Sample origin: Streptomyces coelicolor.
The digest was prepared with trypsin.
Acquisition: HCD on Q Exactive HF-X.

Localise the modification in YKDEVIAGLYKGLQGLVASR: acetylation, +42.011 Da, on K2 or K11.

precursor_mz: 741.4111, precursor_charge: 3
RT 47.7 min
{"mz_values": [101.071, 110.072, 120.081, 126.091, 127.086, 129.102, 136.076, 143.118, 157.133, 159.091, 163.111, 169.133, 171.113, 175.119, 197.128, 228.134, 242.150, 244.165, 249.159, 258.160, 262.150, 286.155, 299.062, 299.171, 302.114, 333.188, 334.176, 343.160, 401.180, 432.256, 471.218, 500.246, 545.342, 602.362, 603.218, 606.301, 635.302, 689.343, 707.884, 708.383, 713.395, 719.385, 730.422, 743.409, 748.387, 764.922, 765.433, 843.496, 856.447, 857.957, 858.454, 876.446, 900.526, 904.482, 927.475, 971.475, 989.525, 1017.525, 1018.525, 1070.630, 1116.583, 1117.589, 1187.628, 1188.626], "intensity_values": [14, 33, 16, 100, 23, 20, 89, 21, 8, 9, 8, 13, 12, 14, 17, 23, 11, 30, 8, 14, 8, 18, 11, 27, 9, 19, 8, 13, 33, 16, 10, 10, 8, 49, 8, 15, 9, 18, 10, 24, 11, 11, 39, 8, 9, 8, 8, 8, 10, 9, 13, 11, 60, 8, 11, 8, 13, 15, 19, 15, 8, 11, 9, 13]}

b8 at 876.446, b9 at 989.525 and y10 at 1070.630 will fit K11 but will not fit K2. YKDEVIAGLYK(ac)GLQGLVASR, modified at K11.

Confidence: very high
What each peak is:
  126.091 imm. K(ac)-NH3
  136.076 imm. Y
  900.526 y9
  602.362 y6
  730.422 y7
  299.171 int GLQ
  143.118 imm. K(ac)
  333.188 y3
  432.256 y4
  1070.630 y10
  101.071 imm. Q
  175.119 y1
  989.525 b9
  242.150 int IAG
  713.395 y7-NH3
  876.446 b8
  748.387 b6
  635.302 b5
  334.176 int GLY
  843.496 y8
  262.150 y2
  545.342 y5